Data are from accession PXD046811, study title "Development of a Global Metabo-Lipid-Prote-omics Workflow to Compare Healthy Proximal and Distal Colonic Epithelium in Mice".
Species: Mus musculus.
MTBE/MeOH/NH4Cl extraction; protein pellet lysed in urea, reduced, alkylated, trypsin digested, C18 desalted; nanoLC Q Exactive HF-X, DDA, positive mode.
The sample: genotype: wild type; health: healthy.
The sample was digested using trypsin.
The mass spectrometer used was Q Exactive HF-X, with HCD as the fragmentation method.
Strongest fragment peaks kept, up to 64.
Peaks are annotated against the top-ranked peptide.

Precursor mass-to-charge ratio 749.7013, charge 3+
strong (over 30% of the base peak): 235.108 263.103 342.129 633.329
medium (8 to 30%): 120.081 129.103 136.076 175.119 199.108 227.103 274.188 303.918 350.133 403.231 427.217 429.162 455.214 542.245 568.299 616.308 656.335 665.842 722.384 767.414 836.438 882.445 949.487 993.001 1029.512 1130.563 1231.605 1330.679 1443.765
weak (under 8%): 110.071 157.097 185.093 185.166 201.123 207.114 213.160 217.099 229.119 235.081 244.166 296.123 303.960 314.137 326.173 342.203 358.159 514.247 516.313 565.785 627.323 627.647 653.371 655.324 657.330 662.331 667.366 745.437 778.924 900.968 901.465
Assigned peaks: y1 at 175.12, y2 at 274.19, y3 at 403.23, y4 at 516.31, y5 at 653.37, y6 at 767.41, y7 at 882.45, y8 at 1029.51, y9 at 1130.56, y9++ at 565.79, y10 at 1231.61, y10++ at 616.31, y11 at 1330.68, y11++ at 665.84, y12 at 1443.77, y12++ at 722.38, y13++ at 778.92, y14++ at 836.44, y15++ at 900.97, y16++ at 949.49, y16+++ at 633.33, y17++ at 993.00, b2 at 263.10, b3 at 350.13, y11-NH3++ at 657.33, a2 at 235.11, internal-SP-CO at 157.10, internal-SP at 185.09, internal-IV-CO at 185.17, internal-PE-CO at 199.11, internal-VT at 201.12, internal-IV at 213.16, internal-PE at 227.10, internal-DI at 229.12, internal-SPE-H2O at 296.12, internal-SPE at 314.14, internal-PED at 342.13, internal-DII at 342.20, internal-EDI at 358.16, internal-SPED at 429.16, internal-PEDI at 455.21, internal-PEDII at 568.30, internal-PEDIIV at 667.37, H immonium at 110.07, F immonium at 120.08, y15++ M+1 at 901.47
Match: DFSPEDIIVTTFN(deam)NHIEVR [very likely, 95%]
PTMs: deamidation on N13
Molecular formula: C100H151N25O34
Monoisotopic mass: 2246.0855 Da
Share of listed intensity explained: 83%
Bond coverage: 17 of 18
Protein match: Heat shock protein beta-7 (Hspb7, P35385)
Protein's organism: Mus musculus
Neutral mass: 2246.082 Da
Order taken from the database: D1-F2